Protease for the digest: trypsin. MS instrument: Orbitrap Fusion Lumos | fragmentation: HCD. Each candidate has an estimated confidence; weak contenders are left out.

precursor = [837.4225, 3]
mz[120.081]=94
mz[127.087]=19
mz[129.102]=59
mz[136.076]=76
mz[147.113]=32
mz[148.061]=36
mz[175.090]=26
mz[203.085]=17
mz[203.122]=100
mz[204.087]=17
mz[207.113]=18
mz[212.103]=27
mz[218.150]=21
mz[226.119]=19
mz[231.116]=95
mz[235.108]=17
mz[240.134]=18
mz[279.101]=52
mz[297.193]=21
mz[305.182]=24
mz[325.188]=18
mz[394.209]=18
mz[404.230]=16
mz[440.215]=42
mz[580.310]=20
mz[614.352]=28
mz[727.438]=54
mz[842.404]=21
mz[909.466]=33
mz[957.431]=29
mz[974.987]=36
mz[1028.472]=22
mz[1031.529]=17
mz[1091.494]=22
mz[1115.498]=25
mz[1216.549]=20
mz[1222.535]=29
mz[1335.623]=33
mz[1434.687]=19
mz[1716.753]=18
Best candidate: SKDIGLIPAINSPGHMDAMLVAME - very likely
Elemental formula: C108H180N28O34S3; Theoretical neutral mass: 2509.2379 Da; Precursor error: +3.1 ppm; Bonds covered: 7 of 23; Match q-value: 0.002; Peptide ends: one end was not made by the enzyme; Order not fixed by the main ion series: S1-L6, P8-A18, V21-A22
Explained peaks:
| m/z | ion |
|---|---|
| 148.06 | y1 |
| 279.10 | y2 |
| 614.35 | b6 |
| 727.44 | b7 |
| 909.47 | b18++ |
| 974.99 | b19++ |
| 1031.53 | b20++ |
| 580.31 | internal-PAINSP |